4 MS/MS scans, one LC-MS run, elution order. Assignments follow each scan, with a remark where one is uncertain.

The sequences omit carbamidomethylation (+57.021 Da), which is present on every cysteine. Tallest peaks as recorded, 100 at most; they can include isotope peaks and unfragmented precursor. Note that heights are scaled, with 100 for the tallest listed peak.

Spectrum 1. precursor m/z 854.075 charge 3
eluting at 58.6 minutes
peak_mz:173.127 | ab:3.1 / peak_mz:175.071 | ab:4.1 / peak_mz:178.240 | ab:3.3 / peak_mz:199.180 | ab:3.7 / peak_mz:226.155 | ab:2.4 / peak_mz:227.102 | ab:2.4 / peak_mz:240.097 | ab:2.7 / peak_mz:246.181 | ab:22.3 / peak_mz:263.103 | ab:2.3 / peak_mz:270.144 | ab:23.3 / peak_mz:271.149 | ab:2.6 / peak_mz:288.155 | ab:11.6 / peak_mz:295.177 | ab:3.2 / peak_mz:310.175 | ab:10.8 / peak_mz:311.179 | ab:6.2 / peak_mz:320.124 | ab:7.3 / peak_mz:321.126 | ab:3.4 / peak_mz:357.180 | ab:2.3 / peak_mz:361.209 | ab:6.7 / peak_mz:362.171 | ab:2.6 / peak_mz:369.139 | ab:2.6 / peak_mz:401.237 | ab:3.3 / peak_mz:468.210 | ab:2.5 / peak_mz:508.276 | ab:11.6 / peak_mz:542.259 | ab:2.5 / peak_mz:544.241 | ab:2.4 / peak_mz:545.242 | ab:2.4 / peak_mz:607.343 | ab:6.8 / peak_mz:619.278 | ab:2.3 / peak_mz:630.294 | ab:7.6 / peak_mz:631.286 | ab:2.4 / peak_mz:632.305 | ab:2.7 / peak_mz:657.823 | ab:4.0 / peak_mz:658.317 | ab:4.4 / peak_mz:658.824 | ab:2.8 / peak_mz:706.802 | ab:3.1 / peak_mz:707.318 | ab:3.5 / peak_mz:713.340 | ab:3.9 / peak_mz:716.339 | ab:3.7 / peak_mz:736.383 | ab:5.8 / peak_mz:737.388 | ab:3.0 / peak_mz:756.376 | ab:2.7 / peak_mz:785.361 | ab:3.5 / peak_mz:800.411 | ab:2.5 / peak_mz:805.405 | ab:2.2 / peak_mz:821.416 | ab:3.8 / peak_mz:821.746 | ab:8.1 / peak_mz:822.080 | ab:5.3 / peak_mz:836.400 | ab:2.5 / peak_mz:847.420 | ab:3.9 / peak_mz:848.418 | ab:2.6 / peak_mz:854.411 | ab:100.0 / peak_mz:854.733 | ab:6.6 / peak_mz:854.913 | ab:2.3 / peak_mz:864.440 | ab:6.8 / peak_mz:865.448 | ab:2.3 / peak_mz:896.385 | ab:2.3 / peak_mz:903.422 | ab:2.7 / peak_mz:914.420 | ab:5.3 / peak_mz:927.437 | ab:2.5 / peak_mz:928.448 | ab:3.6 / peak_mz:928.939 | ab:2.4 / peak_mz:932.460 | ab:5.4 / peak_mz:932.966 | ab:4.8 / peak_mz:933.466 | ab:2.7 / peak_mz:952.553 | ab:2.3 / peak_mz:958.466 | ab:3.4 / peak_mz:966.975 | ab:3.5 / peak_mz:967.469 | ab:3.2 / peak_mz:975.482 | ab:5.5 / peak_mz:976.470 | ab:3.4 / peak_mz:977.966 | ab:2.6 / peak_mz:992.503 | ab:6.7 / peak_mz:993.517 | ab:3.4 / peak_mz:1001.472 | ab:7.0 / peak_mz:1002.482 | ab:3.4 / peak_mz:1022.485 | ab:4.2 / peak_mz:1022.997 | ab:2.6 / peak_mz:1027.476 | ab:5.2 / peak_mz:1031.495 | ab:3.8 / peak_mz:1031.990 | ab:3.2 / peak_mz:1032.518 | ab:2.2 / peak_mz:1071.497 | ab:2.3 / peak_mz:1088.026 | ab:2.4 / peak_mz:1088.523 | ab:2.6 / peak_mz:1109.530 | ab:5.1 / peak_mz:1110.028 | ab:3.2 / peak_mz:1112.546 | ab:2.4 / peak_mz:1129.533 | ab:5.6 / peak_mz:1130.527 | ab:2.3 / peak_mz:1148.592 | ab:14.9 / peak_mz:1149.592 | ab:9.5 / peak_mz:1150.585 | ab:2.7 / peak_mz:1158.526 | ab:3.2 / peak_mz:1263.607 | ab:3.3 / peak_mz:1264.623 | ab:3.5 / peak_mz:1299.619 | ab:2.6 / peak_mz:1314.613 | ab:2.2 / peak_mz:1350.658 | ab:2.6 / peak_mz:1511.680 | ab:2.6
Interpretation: SSILESPKKCS(ph)N(deam)GVQQEVFDVK
Match confidence: very likely
Also possible: none found
Order not shown by the fragments: E5-S11, G13-V14, V21-K22
Fragment matches: 270.144 -> b3-H2O; 246.181 -> y2; 1148.592 -> y10; 288.155 -> b3; 508.276 -> y4; 1149.592 -> y10 isotope; 821.746 -> precursor-H3PO4+++ isotope; 864.440 -> y7; 607.343 -> y5; 361.209 -> y3; 992.503 -> y8; 736.383 -> y6; 975.482 -> y8-NH3; 822.080 -> precursor-H3PO4+++ 2nd isotope; 175.071 -> b2; 657.823 -> b12-H3PO4++; 847.420 -> y7-NH3; 821.416 -> precursor-H3PO4+++; 1031.495 -> y18-H3PO4++; 928.448 -> b17-H3PO4++; 966.975 -> y17-H3PO4++; 1263.607 -> y11; 401.237 -> b4; 967.469 -> y17-H3PO4++ isotope; 1031.990 -> y18-H3PO4++ isotope; 706.802 -> b12++; 737.388 -> y6 isotope; 632.305 -> y11++; 977.966 -> b18-H3PO4++; 1088.523 -> y19-H3PO4++ isotope; 271.149 -> b3-H2O isotope; 848.418 -> y7-NH3 isotope; 362.171 -> internal-VFD; 226.155 -> internal-PK; 1088.026 -> y19-H3PO4++; 952.553 -> b9-H2O; 263.103 -> internal-FD; 865.448 -> y7 isotope; 1314.613 -> b12-H3PO4

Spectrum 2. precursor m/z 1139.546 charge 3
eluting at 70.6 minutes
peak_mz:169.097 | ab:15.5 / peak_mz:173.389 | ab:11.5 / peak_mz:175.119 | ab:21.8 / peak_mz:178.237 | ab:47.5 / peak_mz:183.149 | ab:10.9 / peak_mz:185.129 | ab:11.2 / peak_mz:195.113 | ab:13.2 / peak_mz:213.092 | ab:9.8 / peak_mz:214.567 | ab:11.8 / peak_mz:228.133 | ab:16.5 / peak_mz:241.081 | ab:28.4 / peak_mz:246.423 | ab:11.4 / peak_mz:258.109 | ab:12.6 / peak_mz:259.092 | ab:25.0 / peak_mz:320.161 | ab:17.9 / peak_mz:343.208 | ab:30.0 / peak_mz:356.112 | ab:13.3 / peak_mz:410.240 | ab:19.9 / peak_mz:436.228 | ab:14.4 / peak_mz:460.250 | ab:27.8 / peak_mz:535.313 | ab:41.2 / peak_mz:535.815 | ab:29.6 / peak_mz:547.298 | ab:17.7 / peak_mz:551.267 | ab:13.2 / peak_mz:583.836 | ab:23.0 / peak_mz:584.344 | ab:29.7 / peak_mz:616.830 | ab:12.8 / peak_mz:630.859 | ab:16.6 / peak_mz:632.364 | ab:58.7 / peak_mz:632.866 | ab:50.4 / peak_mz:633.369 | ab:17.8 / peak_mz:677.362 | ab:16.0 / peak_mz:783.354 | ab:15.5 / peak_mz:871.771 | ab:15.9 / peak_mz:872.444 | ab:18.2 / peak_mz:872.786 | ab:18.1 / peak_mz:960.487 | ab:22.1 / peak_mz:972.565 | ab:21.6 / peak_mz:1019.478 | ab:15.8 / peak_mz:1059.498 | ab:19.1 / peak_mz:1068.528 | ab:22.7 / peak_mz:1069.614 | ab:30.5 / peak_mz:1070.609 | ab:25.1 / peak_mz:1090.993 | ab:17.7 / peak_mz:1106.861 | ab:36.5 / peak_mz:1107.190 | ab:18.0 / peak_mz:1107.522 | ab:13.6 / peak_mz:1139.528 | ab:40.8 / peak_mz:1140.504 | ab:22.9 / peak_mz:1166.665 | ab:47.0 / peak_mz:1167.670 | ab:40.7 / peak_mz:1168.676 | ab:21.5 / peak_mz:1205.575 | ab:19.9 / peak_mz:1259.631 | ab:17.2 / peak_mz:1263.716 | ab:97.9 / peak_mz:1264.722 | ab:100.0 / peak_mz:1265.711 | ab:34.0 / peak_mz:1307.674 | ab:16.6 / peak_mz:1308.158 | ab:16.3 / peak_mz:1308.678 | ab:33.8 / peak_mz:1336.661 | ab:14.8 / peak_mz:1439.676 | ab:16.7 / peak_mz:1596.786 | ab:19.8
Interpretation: FPVREDLSDVTDEDT(ph)GPAQPPPPSKLPGAFR picked at isotope +1
Match confidence: toss-up
Also possible: FPVREDLSDVT(ph)DEDTGPAQPPPPSKLPGAFR picked at isotope +1 [long shot]; FPVREDLS(ph)DVTDEDTGPAQPPPPSKLPGAFR picked at isotope +1 [long shot]
Same sequence; the site is what is uncertain.
Fragment matches, taking the likeliest candidate: 1264.722 -> y12 isotope; 1263.716 -> y12; 632.364 -> y12++; 632.866 -> y12++ isotope; 1166.665 -> y11; 535.313 -> y10++; 1167.670 -> y11 isotope; 1069.614 -> y10; 535.815 -> y10++ isotope; 1070.609 -> y10 isotope; 583.836 -> y11++; 175.119 -> y1; 972.565 -> y9; 1168.676 -> y11 2nd isotope; 410.240 -> internal-PPSK; 1059.498 -> b9; 633.369 -> y12++ 2nd isotope; 547.298 -> y5; 1259.631 -> b11

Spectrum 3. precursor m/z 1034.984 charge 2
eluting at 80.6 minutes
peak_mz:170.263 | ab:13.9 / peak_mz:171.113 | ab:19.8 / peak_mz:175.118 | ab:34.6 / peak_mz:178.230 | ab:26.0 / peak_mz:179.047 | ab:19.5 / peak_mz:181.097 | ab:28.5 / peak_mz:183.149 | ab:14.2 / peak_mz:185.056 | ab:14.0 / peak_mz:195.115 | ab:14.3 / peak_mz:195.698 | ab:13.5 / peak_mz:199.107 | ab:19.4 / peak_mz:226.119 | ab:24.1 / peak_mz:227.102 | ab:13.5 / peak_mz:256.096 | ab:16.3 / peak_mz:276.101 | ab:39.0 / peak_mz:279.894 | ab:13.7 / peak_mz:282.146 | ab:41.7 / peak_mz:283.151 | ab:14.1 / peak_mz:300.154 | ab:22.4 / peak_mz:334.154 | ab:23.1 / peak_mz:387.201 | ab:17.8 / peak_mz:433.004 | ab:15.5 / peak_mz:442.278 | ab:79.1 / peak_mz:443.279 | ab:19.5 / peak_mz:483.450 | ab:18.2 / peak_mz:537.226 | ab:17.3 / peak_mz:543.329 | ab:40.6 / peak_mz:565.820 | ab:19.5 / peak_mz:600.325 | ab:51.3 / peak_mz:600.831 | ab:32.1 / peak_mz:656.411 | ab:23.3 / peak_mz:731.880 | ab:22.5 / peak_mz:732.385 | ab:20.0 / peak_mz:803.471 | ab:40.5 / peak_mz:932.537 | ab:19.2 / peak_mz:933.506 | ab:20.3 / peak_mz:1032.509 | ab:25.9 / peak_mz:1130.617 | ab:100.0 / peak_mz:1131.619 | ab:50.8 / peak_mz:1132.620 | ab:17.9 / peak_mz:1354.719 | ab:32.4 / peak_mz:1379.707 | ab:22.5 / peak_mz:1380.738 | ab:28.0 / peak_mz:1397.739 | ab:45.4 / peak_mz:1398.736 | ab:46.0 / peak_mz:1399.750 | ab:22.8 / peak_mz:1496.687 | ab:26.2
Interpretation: DSAPTTPTS(ph)PTEFLTPGLR picked at isotope +1
Match confidence: likely
Also possible: DSAPTTPT(ph)SPTEFLTPGLR picked at isotope +1 [long shot]; DSAPTT(ph)PTSPTEFLTPGLR picked at isotope +1 [long shot]
Same sequence; the site is what is uncertain.
Fragment matches, taking the likeliest candidate: 1130.617 -> y10; 442.278 -> y4; 600.325 -> y11-H3PO4++; 1131.619 -> y10 isotope; 1398.736 -> y13-H3PO4 isotope; 1397.739 -> y13-H3PO4; 282.146 -> internal-PTT-H2O; 543.329 -> y5; 803.471 -> y7; 175.118 -> y1; 600.831 -> y11-H3PO4++ isotope; 181.097 -> internal-PT-H2O; 656.411 -> y6; 1399.750 -> y13-H3PO4 2nd isotope; 300.154 -> internal-PTT; 171.113 -> internal-GL; 565.820 -> y10++; 443.279 -> y4 isotope; 199.107 -> internal-PT; 932.537 -> y8; 1132.620 -> y10 2nd isotope; 256.096 -> b3-H2O; 283.151 -> internal-PTT-H2O isotope; 185.056 -> b2-H2O

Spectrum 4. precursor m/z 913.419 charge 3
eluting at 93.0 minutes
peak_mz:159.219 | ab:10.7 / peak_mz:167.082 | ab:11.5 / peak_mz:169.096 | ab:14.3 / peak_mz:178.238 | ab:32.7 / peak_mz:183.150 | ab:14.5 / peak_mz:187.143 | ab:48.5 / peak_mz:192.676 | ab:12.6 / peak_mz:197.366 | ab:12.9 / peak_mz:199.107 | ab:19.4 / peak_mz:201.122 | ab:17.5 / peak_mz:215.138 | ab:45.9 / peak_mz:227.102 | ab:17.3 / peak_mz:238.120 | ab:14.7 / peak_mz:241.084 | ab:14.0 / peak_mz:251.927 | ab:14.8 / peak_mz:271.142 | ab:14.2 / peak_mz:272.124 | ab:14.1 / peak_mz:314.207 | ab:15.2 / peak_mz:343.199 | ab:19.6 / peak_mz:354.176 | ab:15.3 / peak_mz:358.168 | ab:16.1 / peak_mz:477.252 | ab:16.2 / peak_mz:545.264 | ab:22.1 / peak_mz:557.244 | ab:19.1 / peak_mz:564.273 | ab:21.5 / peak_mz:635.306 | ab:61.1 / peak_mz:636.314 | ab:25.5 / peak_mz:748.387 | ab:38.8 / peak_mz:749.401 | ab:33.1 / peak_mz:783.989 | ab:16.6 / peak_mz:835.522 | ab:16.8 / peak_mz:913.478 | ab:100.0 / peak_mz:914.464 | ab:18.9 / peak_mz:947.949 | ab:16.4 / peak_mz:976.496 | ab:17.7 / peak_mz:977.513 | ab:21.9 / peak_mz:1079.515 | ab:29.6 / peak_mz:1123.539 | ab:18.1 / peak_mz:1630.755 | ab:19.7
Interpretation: AAQSSVTAS(ph)PQTEEFFDLIASSQSR picked at isotope +1
Match confidence: toss-up
Also possible: AAQSS(ph)VTASPQTEEFFDLIASSQSR picked at isotope +1 [long shot]; AAQSSVT(ph)ASPQTEEFFDLIASSQSR picked at isotope +1 [long shot]; AAQSSVTASPQT(ph)EEFFDLIASSQSR picked at isotope +1 [long shot]
Same sequence; the site is what is uncertain.
Fragment matches, taking the likeliest candidate: 635.306 -> y6; 748.387 -> y7; 636.314 -> y6 isotope; 564.273 -> y5; 976.496 -> y9; 358.168 -> b4; 271.142 -> b3

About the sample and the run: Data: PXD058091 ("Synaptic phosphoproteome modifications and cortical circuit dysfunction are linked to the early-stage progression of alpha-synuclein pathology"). Source species: Mus musculus. Sample details: strain: C57; material: sensorimotor cortex homogenate; treatment: alpha-synuclein preformed fibrils; time: 3 months post-injection; extract: phosphopeptide enrichment (PolyMAC). The proteins had been digested by trypsin. MS instrument: Orbitrap Fusion Lumos | fragmentation: HCD.